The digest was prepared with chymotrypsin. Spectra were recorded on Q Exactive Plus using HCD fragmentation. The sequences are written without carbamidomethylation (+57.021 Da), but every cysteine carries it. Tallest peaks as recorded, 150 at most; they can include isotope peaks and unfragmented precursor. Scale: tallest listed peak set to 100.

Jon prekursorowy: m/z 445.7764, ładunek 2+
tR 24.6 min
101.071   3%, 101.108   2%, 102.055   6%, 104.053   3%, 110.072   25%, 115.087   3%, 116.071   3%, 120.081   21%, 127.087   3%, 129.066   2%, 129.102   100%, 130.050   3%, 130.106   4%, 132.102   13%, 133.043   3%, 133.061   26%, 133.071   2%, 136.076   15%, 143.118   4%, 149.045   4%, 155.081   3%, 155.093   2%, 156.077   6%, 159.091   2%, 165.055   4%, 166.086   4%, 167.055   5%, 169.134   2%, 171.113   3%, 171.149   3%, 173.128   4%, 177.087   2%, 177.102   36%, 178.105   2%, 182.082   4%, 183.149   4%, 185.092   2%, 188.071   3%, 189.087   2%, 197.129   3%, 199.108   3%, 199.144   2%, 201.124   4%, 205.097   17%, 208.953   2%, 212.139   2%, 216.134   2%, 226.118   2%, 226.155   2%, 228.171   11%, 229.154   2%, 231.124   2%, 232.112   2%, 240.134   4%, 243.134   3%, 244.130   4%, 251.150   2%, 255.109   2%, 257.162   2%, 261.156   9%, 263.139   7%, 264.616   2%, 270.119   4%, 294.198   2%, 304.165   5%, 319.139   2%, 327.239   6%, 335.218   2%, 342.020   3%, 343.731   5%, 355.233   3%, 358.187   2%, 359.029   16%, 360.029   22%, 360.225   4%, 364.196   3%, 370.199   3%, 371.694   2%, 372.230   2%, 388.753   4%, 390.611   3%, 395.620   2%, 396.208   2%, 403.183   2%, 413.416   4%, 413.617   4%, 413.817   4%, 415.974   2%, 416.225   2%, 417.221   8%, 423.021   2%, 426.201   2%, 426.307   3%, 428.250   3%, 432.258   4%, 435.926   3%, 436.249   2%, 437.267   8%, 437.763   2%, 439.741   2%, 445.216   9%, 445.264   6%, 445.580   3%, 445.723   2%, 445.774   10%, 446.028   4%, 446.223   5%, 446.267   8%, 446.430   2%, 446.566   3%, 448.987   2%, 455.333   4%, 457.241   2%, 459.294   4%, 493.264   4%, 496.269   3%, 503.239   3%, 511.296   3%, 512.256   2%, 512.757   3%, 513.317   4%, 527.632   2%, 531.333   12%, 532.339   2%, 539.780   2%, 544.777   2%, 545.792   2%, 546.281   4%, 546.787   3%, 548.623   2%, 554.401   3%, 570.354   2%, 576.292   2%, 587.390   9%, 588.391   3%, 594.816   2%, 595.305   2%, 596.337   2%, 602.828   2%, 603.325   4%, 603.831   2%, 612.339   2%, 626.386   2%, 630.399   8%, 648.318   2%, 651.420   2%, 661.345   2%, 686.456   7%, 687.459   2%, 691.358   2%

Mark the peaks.
133.061 [y1 +N], 261.156 [y2 +K], 360.225 [y3 +V], 459.294 [y4 +V], 587.390 [y5 +K], 294.198 [y5++], 686.456 [y6 +V], 343.731 [y6++], 205.097 [b2 +GF], 304.165 [b3 +V], 432.258 [b4 +K], 531.333 [b5 +V], 630.399 [b6 +V], 244.130 [y2-NH3], 570.354 [y5-NH3], 335.218 [y6-NH3++], 513.317 [b5-H2O], 257.162 [b5-H2O++], 177.102 [a2], 437.267 [p-NH3++], 445.774 [p++], 327.239 [internal VKV], 426.307 [internal VKVV], 455.333 [internal KVVK], 101.108 [imm K], 120.081 [imm F], 178.105 [a2 isotope], 532.339 [b5 isotope], 588.391 [y5 isotope], 687.459 [y6 isotope]

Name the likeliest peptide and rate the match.
GFVKVVKN [near certain]

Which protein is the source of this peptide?
Large ribosomal subunit protein uL18 (RPL5, P46777), residues 2 to 9.

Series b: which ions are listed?
b2, b3, b4, b5 and b6.